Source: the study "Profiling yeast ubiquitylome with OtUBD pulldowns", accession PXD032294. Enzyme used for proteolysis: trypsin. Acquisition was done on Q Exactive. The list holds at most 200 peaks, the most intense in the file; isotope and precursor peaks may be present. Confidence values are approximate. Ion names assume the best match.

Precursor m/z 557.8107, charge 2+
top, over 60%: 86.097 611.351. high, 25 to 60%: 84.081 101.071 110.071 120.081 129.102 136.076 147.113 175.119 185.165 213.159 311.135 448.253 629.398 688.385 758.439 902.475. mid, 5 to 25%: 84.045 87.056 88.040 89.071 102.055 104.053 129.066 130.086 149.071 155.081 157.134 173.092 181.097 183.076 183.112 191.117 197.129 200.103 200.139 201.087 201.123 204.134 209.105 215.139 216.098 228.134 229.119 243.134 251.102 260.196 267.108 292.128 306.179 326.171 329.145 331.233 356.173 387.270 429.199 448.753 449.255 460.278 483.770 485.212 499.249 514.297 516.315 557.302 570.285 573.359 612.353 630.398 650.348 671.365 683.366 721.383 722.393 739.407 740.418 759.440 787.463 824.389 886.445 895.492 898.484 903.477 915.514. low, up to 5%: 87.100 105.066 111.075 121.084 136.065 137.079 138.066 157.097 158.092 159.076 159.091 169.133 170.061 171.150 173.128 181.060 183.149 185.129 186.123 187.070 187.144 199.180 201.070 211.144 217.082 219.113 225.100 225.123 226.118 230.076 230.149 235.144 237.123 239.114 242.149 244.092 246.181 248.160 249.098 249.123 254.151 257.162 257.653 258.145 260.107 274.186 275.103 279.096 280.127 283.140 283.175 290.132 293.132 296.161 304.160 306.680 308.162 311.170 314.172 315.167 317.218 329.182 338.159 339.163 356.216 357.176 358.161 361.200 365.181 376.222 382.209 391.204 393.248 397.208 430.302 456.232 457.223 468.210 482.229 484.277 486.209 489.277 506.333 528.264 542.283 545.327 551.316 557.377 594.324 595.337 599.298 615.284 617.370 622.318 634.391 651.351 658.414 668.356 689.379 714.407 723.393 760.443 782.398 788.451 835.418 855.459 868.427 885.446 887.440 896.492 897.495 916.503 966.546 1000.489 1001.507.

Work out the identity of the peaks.
147.113	y1 +K
204.134	y2 +G
317.218	y3 +I
430.302	y4 +L
545.327	y5 +D
658.414	y6 +I
915.514	y8 +EQ
200.103	b2 +AQ
329.145	b3 +E
570.285	b5 +QI
129.102	y1-18
130.086	y1-17
186.123	y2-18
898.484	y8-17
183.076	b2-17
311.135	b3-18
84.045	immonium E-18
84.081	immonium K-17
86.097	immonium L/I
88.040	immonium D
101.071	immonium Q
102.055	immonium E
87.100	immonium L/I isotope

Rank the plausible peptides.
AQEQIDLIGK
Confidence: secure, 99%

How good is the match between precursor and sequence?
Taking 557.8088 as the calculated m/z, the error equals +3.5 ppm.

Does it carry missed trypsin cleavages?
No.

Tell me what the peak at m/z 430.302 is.
At m/z 430.302 the ion is y4, which denotes the last 4 residues (LIGK), charge 1+.